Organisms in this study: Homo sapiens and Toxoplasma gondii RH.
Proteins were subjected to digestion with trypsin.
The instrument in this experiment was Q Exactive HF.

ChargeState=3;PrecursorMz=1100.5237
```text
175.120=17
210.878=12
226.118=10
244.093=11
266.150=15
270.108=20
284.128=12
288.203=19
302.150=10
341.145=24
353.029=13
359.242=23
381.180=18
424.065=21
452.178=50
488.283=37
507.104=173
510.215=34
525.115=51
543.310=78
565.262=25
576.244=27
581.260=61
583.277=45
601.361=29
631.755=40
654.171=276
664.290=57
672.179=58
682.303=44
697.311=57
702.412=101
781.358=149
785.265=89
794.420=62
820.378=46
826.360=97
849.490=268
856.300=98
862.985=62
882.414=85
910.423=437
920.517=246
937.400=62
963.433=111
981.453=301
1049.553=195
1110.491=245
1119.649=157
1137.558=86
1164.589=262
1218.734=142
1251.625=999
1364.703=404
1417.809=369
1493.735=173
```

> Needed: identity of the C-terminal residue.
The residue is arginine (R).

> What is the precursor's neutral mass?
By the relation M = (m/z − 1.00728) × 3, M is 3298.549 Da.

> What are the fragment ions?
[(175.120, "y1 +R"), (288.203, "y2 +L"), (359.242, "y3 +A"), (488.283, "y4 +E"), (601.361, "y5 +L"), (702.412, "y6 +T"), (849.490, "y7 +F"), (920.517, "y8 +A"), (1049.553, "y9 +E"), (1164.589, "y10 +D"), (1251.625, "y11 +S"), (1364.703, "y12 +L"), (1493.735, "y13 +E"), (581.260, "b6"), (981.453, "b10"), (1110.491, "b11 +E"), (963.433, "b10-H2O"), (244.093, "int(EN)"), (266.150, "int(PPA)"), (270.108, "int(PGD)"), (341.145, "int(PGDA)")]

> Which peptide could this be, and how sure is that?
  AEPPADEATVEPGDALENELSDEAFTLEALR (near certain)

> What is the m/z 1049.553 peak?
mz=1049.553; ion=y9; description=the last 9 residues (EAFTLEALR), charge 1+